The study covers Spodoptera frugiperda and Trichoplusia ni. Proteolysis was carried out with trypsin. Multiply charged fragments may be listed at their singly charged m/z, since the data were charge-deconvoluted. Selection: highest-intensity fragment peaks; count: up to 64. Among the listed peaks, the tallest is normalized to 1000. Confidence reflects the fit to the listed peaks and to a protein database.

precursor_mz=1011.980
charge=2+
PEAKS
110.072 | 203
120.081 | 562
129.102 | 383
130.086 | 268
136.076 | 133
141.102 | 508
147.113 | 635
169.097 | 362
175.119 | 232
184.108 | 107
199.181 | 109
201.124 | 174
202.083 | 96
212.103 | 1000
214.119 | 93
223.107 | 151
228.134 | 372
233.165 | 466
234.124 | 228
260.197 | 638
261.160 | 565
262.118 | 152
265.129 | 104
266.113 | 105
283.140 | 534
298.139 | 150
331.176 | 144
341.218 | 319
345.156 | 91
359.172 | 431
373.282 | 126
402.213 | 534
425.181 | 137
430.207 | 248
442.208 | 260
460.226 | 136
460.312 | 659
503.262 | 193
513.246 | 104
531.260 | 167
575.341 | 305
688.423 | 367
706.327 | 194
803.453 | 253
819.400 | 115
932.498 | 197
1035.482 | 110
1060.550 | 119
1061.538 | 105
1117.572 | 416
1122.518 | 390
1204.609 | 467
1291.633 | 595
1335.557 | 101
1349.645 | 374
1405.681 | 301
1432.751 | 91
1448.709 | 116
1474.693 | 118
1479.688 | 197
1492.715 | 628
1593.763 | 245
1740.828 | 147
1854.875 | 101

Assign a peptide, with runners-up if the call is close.
1) APNFTSNSSGQEDLDSLLK [99%]

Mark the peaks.
internal PN = 212.103; y4 = 460.312; y2 = 260.197; y1 = 147.113; y14 = 1492.715; y12 = 1291.633; imm. F = 120.081; b3 = 283.140; a4 = 402.213; a2 = 141.102; y11 = 1204.609; internal PNF = 359.172; y10 = 1117.572; y1-H2O = 129.102; y6 = 688.423; b2 = 169.097; y5 = 575.341; y13 = 1405.681; y1-NH3 = 130.086; y7 = 803.453; b4 = 430.207; y15 = 1593.763; internal NF-CO = 234.124; y8 = 932.498; a5 = 503.262; internal SL = 201.124; b5 = 531.260; internal NF = 262.118; y16 = 1740.828; y3 = 373.282; y9 = 1060.550; y14-H2O = 1474.693; internal PN-CO = 184.108; b3-NH3 = 266.113; b3-H2O = 265.129; b5-H2O = 513.246; b13 = 1335.557; y17 = 1854.875; internal SN = 202.083